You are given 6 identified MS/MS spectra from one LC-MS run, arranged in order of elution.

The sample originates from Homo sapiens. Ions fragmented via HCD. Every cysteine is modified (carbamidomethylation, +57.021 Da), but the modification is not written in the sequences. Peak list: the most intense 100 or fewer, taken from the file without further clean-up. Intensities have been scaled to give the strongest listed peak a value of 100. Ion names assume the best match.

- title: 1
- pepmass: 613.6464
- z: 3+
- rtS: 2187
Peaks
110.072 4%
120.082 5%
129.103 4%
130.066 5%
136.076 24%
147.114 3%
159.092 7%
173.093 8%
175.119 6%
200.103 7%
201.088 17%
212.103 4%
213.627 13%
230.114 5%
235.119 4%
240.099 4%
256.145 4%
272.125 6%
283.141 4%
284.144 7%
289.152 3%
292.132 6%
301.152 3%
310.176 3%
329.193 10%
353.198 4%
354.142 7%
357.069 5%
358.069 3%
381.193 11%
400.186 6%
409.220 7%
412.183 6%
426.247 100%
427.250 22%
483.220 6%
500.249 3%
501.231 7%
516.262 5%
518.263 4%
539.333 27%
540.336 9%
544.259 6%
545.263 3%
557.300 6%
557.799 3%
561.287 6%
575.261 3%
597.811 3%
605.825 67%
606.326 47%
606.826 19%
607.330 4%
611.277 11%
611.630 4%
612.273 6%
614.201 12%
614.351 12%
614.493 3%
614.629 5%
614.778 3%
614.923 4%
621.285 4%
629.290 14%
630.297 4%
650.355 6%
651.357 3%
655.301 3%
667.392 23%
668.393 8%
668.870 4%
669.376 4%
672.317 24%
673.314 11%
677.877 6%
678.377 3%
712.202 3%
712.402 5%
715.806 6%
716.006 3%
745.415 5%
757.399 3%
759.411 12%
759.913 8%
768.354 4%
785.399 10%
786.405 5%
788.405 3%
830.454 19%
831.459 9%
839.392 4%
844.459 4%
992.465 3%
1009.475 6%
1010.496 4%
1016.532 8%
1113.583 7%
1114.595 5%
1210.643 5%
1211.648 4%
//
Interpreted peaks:
175.119 → y1 +R
329.193 → y3 +PG
426.247 → y4 +P
213.627 → y4^2
539.333 → y5 +L
667.392 → y6 +Q
830.454 → y7 +Y
1016.532 → y8 +W
1113.583 → y9 +P
557.300 → y9^2
1210.643 → y10 +P
605.825 → y10^2
201.088 → b2 +AE
272.125 → b3 +A
400.186 → b4 +Q
501.231 → b5 +T
629.290 → b6 +Q
1009.475 → b9 +PPW
409.220 → y4-17
483.220 → b5-18
611.277 → b6-18
173.093 → a2
200.103 → internal AQ
212.103 → internal QT-18
230.114 → internal QT
283.141 → internal AQT-18
292.132 → internal YQ
301.152 → internal AQT
381.193 → internal PPW
544.259 → internal PPWY
575.261 → internal PWYQ
672.317 → internal PPWYQ
785.399 → internal PPWYQL
136.076 → Imm-Y
159.092 → Imm-W
427.250 → y4 M+1
540.336 → y5 M+1
545.263 → internal PPWY M+1
557.799 → y9^2 M+1
606.326 → y10^2 M+1
606.826 → y10^2 M+2
607.330 → y10^2 M+3
630.297 → b6 M+1
668.393 → y6 M+1
673.314 → internal PPWYQ M+1
786.405 → internal PPWYQL M+1
831.459 → y7 M+1
1114.595 → y9 M+1
1211.648 → y10 M+1
Best candidate: AEAQTQPPWYQLPPGR, 0.99
From protein: Leukocyte receptor cluster member 1 (LENG1, Q96BZ8); Stretches of unproven order: A1-E2, P14-G15

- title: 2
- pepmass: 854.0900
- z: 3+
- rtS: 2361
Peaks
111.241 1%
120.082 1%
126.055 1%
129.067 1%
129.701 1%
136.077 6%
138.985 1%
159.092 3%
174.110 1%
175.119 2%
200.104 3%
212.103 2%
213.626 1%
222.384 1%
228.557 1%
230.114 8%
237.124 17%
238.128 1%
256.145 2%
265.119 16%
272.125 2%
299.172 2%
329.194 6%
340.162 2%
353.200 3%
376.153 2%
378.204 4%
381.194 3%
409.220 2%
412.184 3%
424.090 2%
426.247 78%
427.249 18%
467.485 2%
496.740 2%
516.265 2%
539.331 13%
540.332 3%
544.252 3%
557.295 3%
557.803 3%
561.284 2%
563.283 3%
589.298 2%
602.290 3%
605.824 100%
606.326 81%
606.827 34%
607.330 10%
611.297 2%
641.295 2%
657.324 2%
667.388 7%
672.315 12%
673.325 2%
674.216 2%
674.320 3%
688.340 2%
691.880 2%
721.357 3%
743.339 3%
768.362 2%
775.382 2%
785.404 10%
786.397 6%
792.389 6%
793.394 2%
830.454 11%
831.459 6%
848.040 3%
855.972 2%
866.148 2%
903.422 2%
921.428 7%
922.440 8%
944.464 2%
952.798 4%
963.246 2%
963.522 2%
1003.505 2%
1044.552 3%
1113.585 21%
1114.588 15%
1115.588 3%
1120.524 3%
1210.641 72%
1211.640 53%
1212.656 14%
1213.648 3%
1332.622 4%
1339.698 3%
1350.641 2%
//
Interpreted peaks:
175.119 → y1 +R
329.194 → y3 +PG
426.247 → y4 +P
213.626 → y4^2
539.331 → y5 +L
667.388 → y6 +Q
830.454 → y7 +Y
1113.585 → y9 +PW
557.295 → y9^2
1210.641 → y10 +P
605.824 → y10^2
1339.698 → y11 +Q[Deamidated]
265.119 → b2 +TY
378.204 → b3 +L
563.283 → b5 +GQ
721.357 → b7 +SA
792.389 → b8 +A
921.428 → b9 +E
1120.524 → b11 +AQ
409.220 → y4-17
903.422 → b9-18
1332.622 → b13-18
237.124 → a2
200.104 → internal AQ
212.103 → internal QT-18
230.114 → internal QT
272.125 → internal AAE
299.172 → internal LGQ
381.194 → internal PPW
672.315 → internal PPWYQ
785.404 → internal PPWYQL
136.077 → Imm-Y
159.092 → Imm-W
238.128 → a2 M+1
427.249 → y4 M+1
540.332 → y5 M+1
606.326 → y10^2 M+1
606.827 → y10^2 M+2
607.330 → y10^2 M+3
793.394 → b8 M+1
831.459 → y7 M+1
922.440 → b9 M+1
1114.588 → y9 M+1
1115.588 → y9 M+2
1211.640 → y10 M+1
Best candidate: TYLGQSAAEAQTQ[Deamidated]PPWYQLPPGR, 0.95
From protein: Leukocyte receptor cluster member 1 (LENG1, Q96BZ8); Stretches of unproven order: T1-Y2, G4-Q5, S6-A7, A10-Q11, P15-W16, P21-G22

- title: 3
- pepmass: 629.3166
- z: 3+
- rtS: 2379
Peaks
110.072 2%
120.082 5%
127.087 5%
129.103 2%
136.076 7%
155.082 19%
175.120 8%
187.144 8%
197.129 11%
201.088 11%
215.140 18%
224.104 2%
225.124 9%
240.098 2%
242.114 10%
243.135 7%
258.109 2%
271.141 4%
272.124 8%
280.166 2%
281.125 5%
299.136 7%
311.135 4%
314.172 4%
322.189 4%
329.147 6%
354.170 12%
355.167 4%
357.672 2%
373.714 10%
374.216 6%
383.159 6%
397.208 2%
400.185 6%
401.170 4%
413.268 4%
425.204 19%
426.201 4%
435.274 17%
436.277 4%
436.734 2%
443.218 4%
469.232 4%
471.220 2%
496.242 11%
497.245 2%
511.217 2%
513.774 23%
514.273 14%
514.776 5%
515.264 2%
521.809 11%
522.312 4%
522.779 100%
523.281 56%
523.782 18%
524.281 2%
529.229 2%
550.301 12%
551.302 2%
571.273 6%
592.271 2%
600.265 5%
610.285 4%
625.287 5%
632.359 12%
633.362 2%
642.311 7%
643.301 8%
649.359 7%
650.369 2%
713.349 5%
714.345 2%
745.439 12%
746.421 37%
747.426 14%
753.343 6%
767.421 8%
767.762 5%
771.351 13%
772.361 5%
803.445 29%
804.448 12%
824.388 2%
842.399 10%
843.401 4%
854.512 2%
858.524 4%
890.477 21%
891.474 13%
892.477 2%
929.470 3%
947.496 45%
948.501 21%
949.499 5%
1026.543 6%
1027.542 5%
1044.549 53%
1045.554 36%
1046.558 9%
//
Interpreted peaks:
175.120 → y1 +R
322.189 → y2 +F
435.274 → y3 +L
550.301 → y4 +D
746.421 → y6 +PV
373.714 → y6^2
803.445 → y7 +G
890.477 → y8 +S
947.496 → y9 +G
1044.549 → y10 +P
522.779 → y10^2
243.135 → b2 +EL
443.218 → b4 +EA
643.301 → b6 +AE
771.351 → b8 +AG
842.399 → b9 +A
436.734 → y8-18^2
1026.543 → y10-18
513.774 → y10-18^2
225.124 → b2-18
354.170 → b3-18
425.204 → b4-18
496.242 → b5-18
625.287 → b6-18
753.343 → b8-18
824.388 → b9-18
215.140 → a2
127.087 → internal PG-28
155.082 → internal PG
197.129 → internal PV
201.088 → internal EA
224.104 → internal PGS-18
240.098 → internal EAG-18
242.114 → internal PGS
258.109 → internal EAG
272.124 → internal EAA
299.136 → internal PGSG
314.172 → internal LEA
329.147 → internal AEAG
401.170 → internal EAAE
120.082 → Imm-F
374.216 → y6^2 M+1
436.277 → y3 M+1
497.245 → b5-18 M+1
514.273 → y10-18^2 M+1
514.776 → y10-18^2 M+2
523.281 → y10^2 M+1
523.782 → y10^2 M+2
524.281 → y10^2 M+3
551.302 → y4 M+1
747.426 → y6 M+1
804.448 → y7 M+1
843.401 → b9 M+1
891.474 → y8 M+1
892.477 → y8 M+2
948.501 → y9 M+1
949.499 → y9 M+2
1027.542 → y10-18 M+1
1045.554 → y10 M+1
1046.558 → y10 M+2
Best candidate: ELEAAEAGAPGSGPVDLFR, 0.99
From protein: Leukocyte receptor cluster member 1 (LENG1, Q96BZ8); Stretches of unproven order: E1-L2, E3-A4, A5-E6, A7-G8, P14-V15

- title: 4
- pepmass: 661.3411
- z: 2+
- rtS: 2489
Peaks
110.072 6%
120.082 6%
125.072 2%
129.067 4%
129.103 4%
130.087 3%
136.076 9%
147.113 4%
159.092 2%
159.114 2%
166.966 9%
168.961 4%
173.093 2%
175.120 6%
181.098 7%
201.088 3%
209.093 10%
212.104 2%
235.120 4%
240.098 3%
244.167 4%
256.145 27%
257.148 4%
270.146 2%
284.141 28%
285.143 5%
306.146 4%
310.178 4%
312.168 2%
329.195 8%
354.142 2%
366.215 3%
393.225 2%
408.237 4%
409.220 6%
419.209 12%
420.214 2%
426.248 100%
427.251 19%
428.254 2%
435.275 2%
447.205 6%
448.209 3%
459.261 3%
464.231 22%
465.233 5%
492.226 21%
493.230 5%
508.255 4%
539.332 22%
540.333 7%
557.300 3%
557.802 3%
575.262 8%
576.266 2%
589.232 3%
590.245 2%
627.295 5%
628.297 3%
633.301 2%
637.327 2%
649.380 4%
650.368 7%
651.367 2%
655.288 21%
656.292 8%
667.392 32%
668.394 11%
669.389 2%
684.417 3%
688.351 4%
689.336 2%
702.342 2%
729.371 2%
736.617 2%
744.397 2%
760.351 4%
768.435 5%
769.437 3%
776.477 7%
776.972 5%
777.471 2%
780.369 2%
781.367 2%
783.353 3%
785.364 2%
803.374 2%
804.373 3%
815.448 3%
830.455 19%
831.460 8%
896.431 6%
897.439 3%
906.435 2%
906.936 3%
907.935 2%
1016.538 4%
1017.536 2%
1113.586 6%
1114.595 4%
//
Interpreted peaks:
175.120 → y1 +R
329.195 → y3 +PG
426.248 → y4 +P
539.332 → y5 +L
667.392 → y6 +Q
830.455 → y7 +Y
1016.538 → y8 +W
1113.586 → y9 +P
557.300 → y9^2
209.093 → b2 +[Gln->pyro-Glu]-QP
306.146 → b3 +P
492.226 → b4 +W
655.288 → b5 +Y
783.353 → b6 +Q
896.431 → b7 +L
312.168 → y3-17
408.237 → y4-18
409.220 → y4-17
650.368 → y6-17
181.098 → a2
464.231 → a4
627.295 → a5
256.145 → internal PW-28
284.141 → internal PW
447.205 → internal PWY
575.262 → internal PWYQ
688.351 → internal PWYQL
136.076 → Imm-Y
159.092 → Imm-W
257.148 → internal PW-28 M+1
285.143 → internal PW M+1
427.251 → y4 M+1
428.254 → y4 M+2
448.209 → internal PWY M+1
465.233 → a4 M+1
493.230 → b4 M+1
540.333 → y5 M+1
557.802 → y9^2 M+1
576.266 → internal PWYQ M+1
628.297 → a5 M+1
651.367 → y6-17 M+1
656.292 → b5 M+1
668.394 → y6 M+1
831.460 → y7 M+1
897.439 → b7 M+1
1017.536 → y8 M+1
1114.595 → y9 M+1
Best candidate: [Gln->pyro-Glu]-QPPWYQLPPGR, 0.99
From protein: Leukocyte receptor cluster member 1 (LENG1, Q96BZ8); Stretches of unproven order: Q1-P2, P9-G10

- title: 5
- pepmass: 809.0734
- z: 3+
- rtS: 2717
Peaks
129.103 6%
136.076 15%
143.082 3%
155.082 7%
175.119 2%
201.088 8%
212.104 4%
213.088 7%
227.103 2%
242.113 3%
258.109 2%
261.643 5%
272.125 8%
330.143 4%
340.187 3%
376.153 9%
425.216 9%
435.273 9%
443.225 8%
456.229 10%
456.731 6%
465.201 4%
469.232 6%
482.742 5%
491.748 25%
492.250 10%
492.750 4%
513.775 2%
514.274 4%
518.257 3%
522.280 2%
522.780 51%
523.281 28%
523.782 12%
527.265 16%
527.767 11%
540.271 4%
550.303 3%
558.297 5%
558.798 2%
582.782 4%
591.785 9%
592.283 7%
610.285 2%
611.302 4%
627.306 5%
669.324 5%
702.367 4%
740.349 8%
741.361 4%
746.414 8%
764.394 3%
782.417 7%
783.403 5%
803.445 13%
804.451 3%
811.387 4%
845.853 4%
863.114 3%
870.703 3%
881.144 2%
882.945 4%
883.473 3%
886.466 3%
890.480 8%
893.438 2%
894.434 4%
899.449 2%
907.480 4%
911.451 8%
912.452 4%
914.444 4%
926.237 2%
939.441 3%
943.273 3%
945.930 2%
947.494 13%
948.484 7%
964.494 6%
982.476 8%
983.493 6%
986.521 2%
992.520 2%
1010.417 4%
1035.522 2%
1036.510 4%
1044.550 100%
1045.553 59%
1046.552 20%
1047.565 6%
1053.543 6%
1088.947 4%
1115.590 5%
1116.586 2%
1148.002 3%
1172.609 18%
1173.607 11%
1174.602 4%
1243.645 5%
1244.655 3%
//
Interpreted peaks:
175.119 → y1 +R
435.273 → y3 +LF
550.303 → y4 +D
746.414 → y6 +PV
803.445 → y7 +G
890.480 → y8 +S
947.494 → y9 +G
1044.550 → y10 +P
522.780 → y10^2
1115.590 → y11 +A
558.297 → y11^2
1172.609 → y12 +G
1243.645 → y13 +A
330.143 → b3 +QNS
443.225 → b4 +L
669.324 → b6 +PE
782.417 → b7 +L
911.451 → b8 +E
982.476 → b9 +A
513.775 → y10-18^2
983.493 → y20-17^2
425.216 → b4-18
764.394 → b7-18
893.438 → b8-18
894.434 → b8-17
1035.522 → b10-18
1036.510 → b10-17
143.082 → internal AA
155.082 → internal PG
201.088 → internal EA
227.103 → internal PE
242.113 → internal PGS
258.109 → internal EAG
272.125 → internal EAA
340.187 → internal LPE
469.232 → internal PELE
540.271 → internal PELEA
611.302 → internal PELEAA
523.281 → y10^2 M+1
523.782 → y10^2 M+2
558.798 → y11^2 M+1
804.451 → y7 M+1
912.452 → b8 M+1
1045.553 → y10 M+1
1046.552 → y10 M+2
1116.586 → y11 M+1
1173.607 → y12 M+1
1174.602 → y12 M+2
1244.655 → y13 M+1
Best candidate: QNSLPELEAAEAGAPGSGPVDLFR, 0.99
From protein: Leukocyte receptor cluster member 1 (LENG1, Q96BZ8); Stretches of unproven order: Q1-S3, P5-E6, A10-E11, P19-V20, L22-F23

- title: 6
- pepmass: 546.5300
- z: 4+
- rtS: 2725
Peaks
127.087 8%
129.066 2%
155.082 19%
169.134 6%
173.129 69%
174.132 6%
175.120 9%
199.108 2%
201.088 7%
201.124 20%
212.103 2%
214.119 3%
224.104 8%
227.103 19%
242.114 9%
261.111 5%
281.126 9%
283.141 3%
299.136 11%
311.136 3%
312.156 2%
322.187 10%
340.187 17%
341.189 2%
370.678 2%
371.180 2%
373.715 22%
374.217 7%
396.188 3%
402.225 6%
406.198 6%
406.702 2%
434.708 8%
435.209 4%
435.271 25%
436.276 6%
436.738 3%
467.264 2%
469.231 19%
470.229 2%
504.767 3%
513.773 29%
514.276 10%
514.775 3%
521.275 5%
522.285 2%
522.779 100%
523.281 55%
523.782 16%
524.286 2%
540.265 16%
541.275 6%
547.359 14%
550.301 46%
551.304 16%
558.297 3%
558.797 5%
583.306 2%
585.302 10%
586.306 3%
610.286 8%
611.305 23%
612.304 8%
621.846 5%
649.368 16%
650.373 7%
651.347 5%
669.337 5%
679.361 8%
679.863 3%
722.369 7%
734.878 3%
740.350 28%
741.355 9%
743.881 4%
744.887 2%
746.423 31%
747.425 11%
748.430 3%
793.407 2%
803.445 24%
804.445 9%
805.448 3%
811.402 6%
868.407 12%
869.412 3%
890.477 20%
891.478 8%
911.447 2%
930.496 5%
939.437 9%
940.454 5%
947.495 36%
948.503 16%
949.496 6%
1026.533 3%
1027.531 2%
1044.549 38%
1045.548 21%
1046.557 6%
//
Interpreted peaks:
175.120 → y1 +R
322.187 → y2 +F
435.271 → y3 +L
550.301 → y4 +D
649.368 → y5 +V
746.423 → y6 +P
373.715 → y6^2
803.445 → y7 +G
402.225 → y7^2
890.477 → y8 +S
947.495 → y9 +G
1044.549 → y10 +P
522.779 → y10^2
558.297 → y11^2 +A
722.369 → y15^2
201.124 → b2 +SL
436.738 → y8-18^2
1026.533 → y10-18
513.773 → y10-18^2
793.407 → b8-18
173.129 → a2
127.087 → internal PG-28
129.066 → internal AG
155.082 → internal PG
199.108 → internal PE-28
201.088 → internal EA
224.104 → internal PGS-18
227.103 → internal PE
242.114 → internal PGS
283.141 → internal GAPG
299.136 → internal PGSG
312.156 → internal PVD
340.187 → internal LPE
396.188 → internal PGSGP
469.231 → internal PELE
540.265 → internal PELEA
611.305 → internal PELEAA
174.132 → a2 M+1
341.189 → internal LPE M+1
374.217 → y6^2 M+1
436.276 → y3 M+1
514.276 → y10-18^2 M+1
514.775 → y10-18^2 M+2
523.281 → y10^2 M+1
523.782 → y10^2 M+2
524.286 → y10^2 M+3
551.304 → y4 M+1
612.304 → internal PELEAA M+1
650.373 → y5 M+1
747.425 → y6 M+1
748.430 → y6 M+2
804.445 → y7 M+1
805.448 → y7 M+2
891.478 → y8 M+1
948.503 → y9 M+1
1027.531 → y10-18 M+1
1045.548 → y10 M+1
1046.557 → y10 M+2
Best candidate: SLPELEAAEAGAPGSGPVDLFR, 0.99
From protein: Leukocyte receptor cluster member 1 (LENG1, Q96BZ8); Stretches of unproven order: S1-L2, P3-A7, A8-G11